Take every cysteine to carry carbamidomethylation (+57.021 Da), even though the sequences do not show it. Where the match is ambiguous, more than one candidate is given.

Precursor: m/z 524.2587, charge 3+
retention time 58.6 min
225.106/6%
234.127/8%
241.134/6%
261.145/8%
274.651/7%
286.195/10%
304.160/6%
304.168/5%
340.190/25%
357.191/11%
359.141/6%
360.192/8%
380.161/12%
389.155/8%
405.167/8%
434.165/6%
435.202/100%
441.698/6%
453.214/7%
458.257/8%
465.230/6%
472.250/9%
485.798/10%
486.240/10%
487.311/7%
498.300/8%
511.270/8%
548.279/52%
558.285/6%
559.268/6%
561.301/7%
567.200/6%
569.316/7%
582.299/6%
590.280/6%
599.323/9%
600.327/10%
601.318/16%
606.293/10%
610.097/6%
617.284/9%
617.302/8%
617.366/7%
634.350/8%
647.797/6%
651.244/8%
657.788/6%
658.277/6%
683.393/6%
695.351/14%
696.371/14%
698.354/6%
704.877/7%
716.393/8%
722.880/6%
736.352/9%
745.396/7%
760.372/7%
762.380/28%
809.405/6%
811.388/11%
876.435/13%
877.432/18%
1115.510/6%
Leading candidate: KMPELYNFLMER
Confidence in the match: 99%
PTMs: none; Theoretical neutral mass: 1569.7684 Da; Precursor mass error: -9.0 ppm; Matched intensity: 41%; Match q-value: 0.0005; Residues the ladder does not order: K1-P3, E11-R12
Peak annotations: 274.651 [y_4 2+], 304.160 [y_2], 340.190 [PEL internal], 357.191 [b_3], 435.202 [y_3], 486.240 [b_4], 548.279 [y_4], 582.299 [b_5-NH3], 599.323 [b_5], 695.351 [y_5], 762.380 [b_6], 809.405 [y_6], 876.435 [b_7]

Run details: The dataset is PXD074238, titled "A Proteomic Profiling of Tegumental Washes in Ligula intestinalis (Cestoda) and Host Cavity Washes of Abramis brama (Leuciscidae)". Sample details: extract: PBS wash with protease inhibitors. Proteins were subjected to digestion with trypsin. MS used: timsTOF Pro.